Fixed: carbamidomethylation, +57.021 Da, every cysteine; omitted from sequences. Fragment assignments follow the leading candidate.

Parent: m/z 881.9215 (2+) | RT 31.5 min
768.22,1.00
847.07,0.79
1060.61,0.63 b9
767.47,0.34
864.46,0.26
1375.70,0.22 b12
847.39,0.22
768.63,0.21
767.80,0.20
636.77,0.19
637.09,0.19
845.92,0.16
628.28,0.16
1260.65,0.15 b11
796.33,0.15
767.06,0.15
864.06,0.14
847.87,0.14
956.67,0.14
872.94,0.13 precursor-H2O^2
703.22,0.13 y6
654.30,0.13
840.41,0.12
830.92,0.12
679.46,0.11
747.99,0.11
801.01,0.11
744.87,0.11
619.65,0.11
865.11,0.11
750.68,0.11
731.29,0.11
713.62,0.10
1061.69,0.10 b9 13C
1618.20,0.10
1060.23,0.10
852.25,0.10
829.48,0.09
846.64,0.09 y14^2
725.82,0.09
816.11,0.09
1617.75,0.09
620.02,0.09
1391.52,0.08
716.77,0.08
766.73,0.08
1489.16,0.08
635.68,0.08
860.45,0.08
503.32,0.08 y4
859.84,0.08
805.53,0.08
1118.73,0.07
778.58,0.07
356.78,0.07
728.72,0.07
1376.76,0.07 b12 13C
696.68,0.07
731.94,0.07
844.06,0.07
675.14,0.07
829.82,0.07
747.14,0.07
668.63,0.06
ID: ATEVMRQEDAEDLQK, near certain
Modified residues: none
Elemental formula: C71H119N21O29S
Mass error: +4.6 ppm
Intensity explained: 17%
Bond coverage: 4 of 14
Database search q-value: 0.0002
Measured neutral mass: 1761.828 Da

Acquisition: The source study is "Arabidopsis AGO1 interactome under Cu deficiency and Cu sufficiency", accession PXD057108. Derived from Arabidopsis thaliana. Seedlings grown 12 days on Cu-sufficient or Cu-deficient plates; TST-AGO1 complexes purified on Strep-Tactin XT; short SDS-PAGE, in-gel trypsin digestion, C18 desalting; nanoLC C18 60 min gradient, Orbitrap Fusion positive DDA Top50 with CID ion-trap MS/MS. Sample conditions: strain: Col-0; material: seedlings; time: 12 days growth; extract: Strep-Tactin affinity purification of TST-AGO1 complexes. The peptides come from proteins digested with trypsin. MS2 spectra: CID, acquired on Orbitrap Fusion. Expect fragment mass errors of up to 0.5 m/z.